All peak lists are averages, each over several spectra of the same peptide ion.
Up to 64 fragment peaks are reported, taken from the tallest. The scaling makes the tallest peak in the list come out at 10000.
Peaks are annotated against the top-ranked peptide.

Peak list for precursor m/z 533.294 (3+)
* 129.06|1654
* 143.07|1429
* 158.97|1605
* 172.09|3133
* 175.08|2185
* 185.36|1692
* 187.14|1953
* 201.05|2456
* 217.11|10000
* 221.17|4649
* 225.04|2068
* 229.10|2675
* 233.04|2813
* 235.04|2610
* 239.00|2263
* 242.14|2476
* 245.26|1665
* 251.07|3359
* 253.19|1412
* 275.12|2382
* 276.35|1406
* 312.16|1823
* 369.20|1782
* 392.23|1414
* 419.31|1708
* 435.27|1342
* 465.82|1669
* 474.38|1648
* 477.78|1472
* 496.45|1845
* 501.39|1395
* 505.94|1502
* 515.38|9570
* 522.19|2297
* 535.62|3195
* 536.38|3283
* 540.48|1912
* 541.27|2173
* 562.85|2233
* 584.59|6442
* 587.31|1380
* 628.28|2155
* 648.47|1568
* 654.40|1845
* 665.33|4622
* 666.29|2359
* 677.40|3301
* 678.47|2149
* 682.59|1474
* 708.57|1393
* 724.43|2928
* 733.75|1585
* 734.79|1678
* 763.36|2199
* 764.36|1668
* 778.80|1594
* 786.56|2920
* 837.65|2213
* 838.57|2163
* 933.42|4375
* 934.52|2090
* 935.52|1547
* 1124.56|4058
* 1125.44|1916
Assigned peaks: 158.97 [imm. W], 175.08 [y1], 217.11 [a2], 245.26 [b2], 474.38 [y3], 535.62 [y8++], 562.85 [b10++], 584.59 [y9++], 587.31 [y4], 628.28 [y10++], 665.33 [b6], 666.29 [b6 isotope], 677.40 [y11++], 786.56 [y6], 933.42 [y7], 934.52 [y7 isotope], 1124.56 [b10], 1125.44 [b10 isotope]
Best match: MIVSPHFAQILWR
Confidence in the match: 0.99
PTMs: none | Molecular formula: C76H116N20O16S | Theoretical neutral mass: 1596.8599 Da | Intensity explained: 36% | Cleavages seen: 9 of 12 | Protein match: Probable cyclic di-GMP phosphodiesterase PdeA (pdeA, P23842) | Position in protein: 189-201 | Species: Escherichia coli | Order taken from the database: M1-I2, A8-Q9, L11-W12

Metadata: The biological source of the sample is Escherichia coli. Note that fragmentation was by HCD. Expect fragment mass errors of up to 0.5 m/z.